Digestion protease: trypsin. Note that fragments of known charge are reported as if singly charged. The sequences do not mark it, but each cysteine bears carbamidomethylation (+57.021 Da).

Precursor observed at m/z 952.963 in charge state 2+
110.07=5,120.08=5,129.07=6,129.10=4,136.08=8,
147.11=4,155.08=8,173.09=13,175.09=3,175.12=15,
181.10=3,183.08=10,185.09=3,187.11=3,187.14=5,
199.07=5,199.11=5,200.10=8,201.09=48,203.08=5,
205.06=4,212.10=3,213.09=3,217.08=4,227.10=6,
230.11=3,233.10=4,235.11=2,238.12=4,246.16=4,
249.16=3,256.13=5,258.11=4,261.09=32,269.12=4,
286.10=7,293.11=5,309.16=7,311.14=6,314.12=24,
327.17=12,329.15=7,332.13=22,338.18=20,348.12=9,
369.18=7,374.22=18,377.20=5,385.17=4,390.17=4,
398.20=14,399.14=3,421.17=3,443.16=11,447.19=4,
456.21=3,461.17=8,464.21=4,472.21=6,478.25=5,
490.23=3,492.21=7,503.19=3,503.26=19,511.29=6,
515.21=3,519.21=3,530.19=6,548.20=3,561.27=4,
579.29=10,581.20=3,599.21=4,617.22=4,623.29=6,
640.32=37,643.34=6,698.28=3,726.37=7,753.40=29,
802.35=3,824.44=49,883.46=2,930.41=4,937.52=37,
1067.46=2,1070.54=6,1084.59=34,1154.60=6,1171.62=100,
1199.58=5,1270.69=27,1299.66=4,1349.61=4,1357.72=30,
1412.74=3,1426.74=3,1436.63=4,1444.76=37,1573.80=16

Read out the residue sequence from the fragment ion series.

The precursor ion at m/z 952.963 carries charge 2+, so its neutral mass is 1903.911 Da.

y ladder as read from the C-terminus, with water plus a proton (19.018) as the base:
y1 175.12: +156.10 = R
y2 246.16: +71.04 = A
y3 374.22: +128.06 = Q
y4 503.26: +129.04 = E
y5 640.32: +137.06 = H
y6 753.40: +113.08 = L/I
y7 824.44: +71.04 = A
y8 937.52: +113.08 = L/I
y9 1084.59: +147.07 = F
y10 1171.62: +87.03 = S
y11 1270.69: +99.07 = V
y12 1357.72: +87.03 = S
y13 1444.76: +87.04 = S
y14 1573.80: +129.04 = E
What is left from the last y ion to MH+: 331.12 = a stretch that the mass alone does not identify

The b ladder begins at 1.007 (a proton) and is read from the N-terminus:
b2 201.09: +200.08 = a gap, perhaps A + E
b3 332.13: +131.04 = M
b4 461.17: +129.04 = E
b5 548.20: +87.03 = S

The steps fix [200.08 Da]MESSVSFLALHEQAR, where a mass stands for residues that they leave open. Each L may be isoleucine.

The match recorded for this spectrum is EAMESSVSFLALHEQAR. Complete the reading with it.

The gap of 200.08 is EA, calculated 200.080.
Calculated mass 1903.910 Da; observed 1903.911 Da.

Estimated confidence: secure, 99%
Peak assignments: 175.12 (y1); 246.16 (y2); 374.22 (y3); 503.26 (y4); 640.32 (y5); 753.40 (y6); 824.44 (y7); 937.52 (y8); 1084.59 (y9); 1171.62 (y10); 1270.69 (y11); 1357.72 (y12); 1444.76 (y13); 1573.80 (y14); 201.09 (b2); 332.13 (b3); 461.17 (b4); 548.20 (b5); 623.29 (y5-NH3); 1154.60 (y10-NH3); 1426.74 (y13-H2O); 183.08 (b2-H2O); 314.12 (b3-H2O); 443.16 (b4-H2O); 530.19 (b5-H2O); 617.22 (b6-H2O); 173.09 (a2); 175.09 (internal-AM-CO); 187.11 (internal-SV); 199.07 (internal-ES-H2O); 200.10 (internal-QA); 203.08 (internal-AM); 217.08 (internal-ES); 230.11 (internal-EQ-CO); 233.10 (internal-ME-CO); 235.11 (internal-SF); 258.11 (internal-EQ); 261.09 (internal-ME); 311.14 (internal-EQA-H2O); 329.15 (internal-EQA); 348.12 (internal-MES); 110.07 (immonium H); 120.08 (immonium F)